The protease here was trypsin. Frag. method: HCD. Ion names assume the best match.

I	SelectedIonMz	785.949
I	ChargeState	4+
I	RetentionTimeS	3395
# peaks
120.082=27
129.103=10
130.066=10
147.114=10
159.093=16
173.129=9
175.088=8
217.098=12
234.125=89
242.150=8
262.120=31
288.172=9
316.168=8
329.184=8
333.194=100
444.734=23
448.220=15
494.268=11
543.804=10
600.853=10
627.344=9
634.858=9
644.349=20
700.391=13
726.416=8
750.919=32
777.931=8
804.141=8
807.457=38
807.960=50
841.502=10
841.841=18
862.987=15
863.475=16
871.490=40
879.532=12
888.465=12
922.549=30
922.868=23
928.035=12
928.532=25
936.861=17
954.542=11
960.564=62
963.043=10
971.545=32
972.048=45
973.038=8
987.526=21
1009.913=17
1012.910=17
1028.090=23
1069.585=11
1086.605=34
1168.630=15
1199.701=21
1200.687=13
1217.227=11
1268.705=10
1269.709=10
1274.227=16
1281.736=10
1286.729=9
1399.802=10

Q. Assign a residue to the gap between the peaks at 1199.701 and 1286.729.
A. Gap 87.028: serine (S), residue mass 87.032.

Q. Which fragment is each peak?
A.
mz,ion
147.114,y1
333.194,y2
448.220,y3
644.349,y5
750.919,y13²⁺
807.457,y14²⁺
928.035,y16²⁺
1028.090,y18²⁺
841.502,y22³⁺
960.564,y25³⁺
262.120,b2
888.465,b7
444.734,b7²⁺
987.526,b8
494.268,b8²⁺
1086.605,b9
543.804,b9²⁺
1199.701,b10
1286.729,b11
1399.802,b12
700.391,b12²⁺
871.490,b15²⁺
971.545,b17²⁺
936.861,b25³⁺
129.103,y1-H2O
316.168,y2-NH3
963.043,y17-NH3²⁺
1069.585,b9-NH3
1268.705,b11-H2O
1269.709,b11-NH3
634.858,b11-H2O²⁺
862.987,b15-NH3²⁺
234.125,a2
242.150,int(LQ)
329.184,int(SLQ)
120.082,Imm-F
159.093,Imm-W
807.960,y14²⁺ isotope
841.841,y22³⁺ isotope
928.532,y16²⁺ isotope
972.048,b17²⁺ isotope

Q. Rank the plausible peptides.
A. NFDEILRVVISLQLTAEKRVATPVDWK
Assignment confidence: 99%

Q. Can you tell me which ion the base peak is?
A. The ion y2 accounts for m/z 333.194: the last 2 residues (WK), charge 1+.

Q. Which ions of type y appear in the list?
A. y1, y2, y3, y5, y13, y14, y16, y18, y22 and y25.

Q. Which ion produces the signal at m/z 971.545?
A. The annotation at m/z 971.545 is b17²⁺, which stands for the first 17 residues (NFDEILRVVISLQLTAE), charge 2+.

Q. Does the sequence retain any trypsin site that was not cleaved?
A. The peptide has 3, after R7, K18 and R19.